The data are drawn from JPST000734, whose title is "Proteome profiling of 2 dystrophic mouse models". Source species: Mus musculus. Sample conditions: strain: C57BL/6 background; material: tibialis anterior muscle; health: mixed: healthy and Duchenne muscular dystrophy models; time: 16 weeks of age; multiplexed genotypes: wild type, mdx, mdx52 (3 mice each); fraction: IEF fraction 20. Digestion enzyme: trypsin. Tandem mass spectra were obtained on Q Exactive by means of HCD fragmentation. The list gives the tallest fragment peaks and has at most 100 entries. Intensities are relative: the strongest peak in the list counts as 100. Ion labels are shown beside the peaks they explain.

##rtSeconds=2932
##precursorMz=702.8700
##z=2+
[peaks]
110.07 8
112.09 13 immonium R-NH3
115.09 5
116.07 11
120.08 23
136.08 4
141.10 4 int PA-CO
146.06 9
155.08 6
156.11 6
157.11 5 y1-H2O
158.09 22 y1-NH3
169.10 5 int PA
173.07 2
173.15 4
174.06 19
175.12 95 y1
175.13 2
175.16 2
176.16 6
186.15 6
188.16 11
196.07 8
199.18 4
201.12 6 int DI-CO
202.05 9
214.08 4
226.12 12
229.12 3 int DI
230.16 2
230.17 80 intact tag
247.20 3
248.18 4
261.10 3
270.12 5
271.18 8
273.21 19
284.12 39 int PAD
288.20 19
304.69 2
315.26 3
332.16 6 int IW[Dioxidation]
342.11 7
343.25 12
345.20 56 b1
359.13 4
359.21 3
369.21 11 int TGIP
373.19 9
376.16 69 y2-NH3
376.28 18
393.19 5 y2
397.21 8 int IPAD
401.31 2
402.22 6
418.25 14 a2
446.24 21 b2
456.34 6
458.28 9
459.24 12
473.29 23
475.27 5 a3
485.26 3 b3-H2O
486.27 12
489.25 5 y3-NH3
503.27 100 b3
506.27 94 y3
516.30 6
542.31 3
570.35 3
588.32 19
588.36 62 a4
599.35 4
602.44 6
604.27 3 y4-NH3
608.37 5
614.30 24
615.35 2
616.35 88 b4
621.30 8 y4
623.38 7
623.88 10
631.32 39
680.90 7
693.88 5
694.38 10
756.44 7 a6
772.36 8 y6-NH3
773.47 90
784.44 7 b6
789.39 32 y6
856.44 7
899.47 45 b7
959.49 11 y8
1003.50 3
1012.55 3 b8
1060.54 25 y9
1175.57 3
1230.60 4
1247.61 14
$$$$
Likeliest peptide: [TMT6plex]-DTGIPADIW[Dioxidation]R
Est. probability: 90%
PTMs: a TMT 6/10/11-plex tag on the N-terminus and dioxidation on W9 | Monoisotopic mass: 1403.7248 Da | Mass error: +0.5 ppm | Share of listed intensity explained: 61% | Cleavages seen: 8 of 9 | From protein: Methionine--tRNA ligase, cytoplasmic (Mars1, Q68FL6) | Organism: Mus musculus | Observed mass: 1403.725 Da